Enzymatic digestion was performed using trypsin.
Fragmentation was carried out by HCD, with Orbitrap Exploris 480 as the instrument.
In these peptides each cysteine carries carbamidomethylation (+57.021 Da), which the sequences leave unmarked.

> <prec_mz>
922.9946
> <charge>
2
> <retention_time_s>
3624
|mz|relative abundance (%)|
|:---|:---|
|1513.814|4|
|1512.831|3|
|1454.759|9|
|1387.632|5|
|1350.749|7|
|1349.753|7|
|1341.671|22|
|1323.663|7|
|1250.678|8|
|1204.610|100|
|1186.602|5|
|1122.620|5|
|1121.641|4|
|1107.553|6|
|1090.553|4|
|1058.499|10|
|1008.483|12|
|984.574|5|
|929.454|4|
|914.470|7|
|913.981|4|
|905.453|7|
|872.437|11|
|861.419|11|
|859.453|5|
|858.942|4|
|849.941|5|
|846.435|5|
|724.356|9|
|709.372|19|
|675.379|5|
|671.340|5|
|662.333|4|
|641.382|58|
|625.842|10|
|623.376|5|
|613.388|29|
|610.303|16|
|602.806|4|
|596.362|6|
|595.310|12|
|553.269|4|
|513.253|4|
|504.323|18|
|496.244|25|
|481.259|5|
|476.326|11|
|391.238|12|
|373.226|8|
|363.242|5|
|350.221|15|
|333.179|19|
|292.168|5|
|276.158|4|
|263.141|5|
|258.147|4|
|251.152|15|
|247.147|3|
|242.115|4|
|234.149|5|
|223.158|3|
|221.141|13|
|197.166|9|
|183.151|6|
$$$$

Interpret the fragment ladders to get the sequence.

The uncharged mass of the precursor at m/z 922.9946 (2+) is 1843.975 Da.

The y-ion series, read from the C-terminus, with a start of 19.018 (water plus a proton):
y2 276.158: +257.140 = perhaps E + K, or R + T (order unknown)
y3 333.179: +57.021 = G
y4 496.244: +163.065 = Y
y5 595.310: +99.066 = V
y6 724.356: +129.046 = E
y7 861.419: +137.063 = H
y8 1008.483: +147.064 = F
y9 1107.553: +99.070 = V
y10 1204.610: +97.057 = P
y11 1341.671: +137.061 = H
y12 1454.759: +113.088 = L/I
MH+ minus the last y ion: 390.22 = a gap of unknown composition

The b series goes from the N-terminus, and its starting value is a proton (1.007):
b2 292.168: +291.161 = perhaps K + Y (order unknown)
b3 391.238: +99.070 = V
b4 504.323: +113.085 = L/I
b5 641.382: +137.059 = H
b? 984.574: +343.192 = a gap of unknown composition
b? 1121.641: +137.067 = H
b? 1250.678: +129.037 = E
b? 1349.753: +99.075 = V
b? 1512.831: +163.078 = Y
MH+ less water exceeds the last b ion by 314.14, corresponding to perhaps Q + W (order unknown)

Together the steps give <291.161>VLHPVFHEVYG<257.140>, with each open stretch written as its mass. Leu and Ile weigh the same, so both are written L.

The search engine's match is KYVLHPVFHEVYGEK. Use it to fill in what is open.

Gap 291.161 -> KY (291.158)
Gap 257.140 -> EK (257.138)
Total: 1843.962 Da calculated, 1843.975 Da from the precursor.

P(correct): 99%
Identified fragments: y2 +EK (276.158); y3 +G (333.179); y4 +Y (496.244); y5 +V (595.310); y6 +E (724.356); y7 +H (861.419); y8 +F (1008.483); y9 +V (1107.553); y10 +P (1204.610); y10^2+ (602.806); y11 +H (1341.671); y11^2+ (671.340); y12 +L (1454.759); y14^2+ +YV (858.942); b2 +KY (292.168); b3 +V (391.238); b4 +L (504.323); b5 +H (641.382); b8 +PVF (984.574); b9 +H (1121.641); b10 +E (1250.678); b10^2+ (625.842); b11 +V (1349.753); b11^2+ (675.379); b12 +Y (1512.831); b14^2+ +GE (849.941); y2-H2O (258.147); y10-H2O (1186.602); y11-H2O (1323.663); y11-H2O^2+ (662.333); b3-H2O (373.226); b5-H2O (623.376); a3 (363.242); a4 (476.326); a5 (613.388); p-H2O^2+ (913.981); p-NH3^2+ (914.470); int LH-CO (223.158); int VF (247.147); int LH (251.152); int YV (263.141); int VLH (350.221); int HPVF (481.259); int VFHE (513.253); int PVFHE (610.303); int PVFHEV (709.372); b11 isotope (1350.749)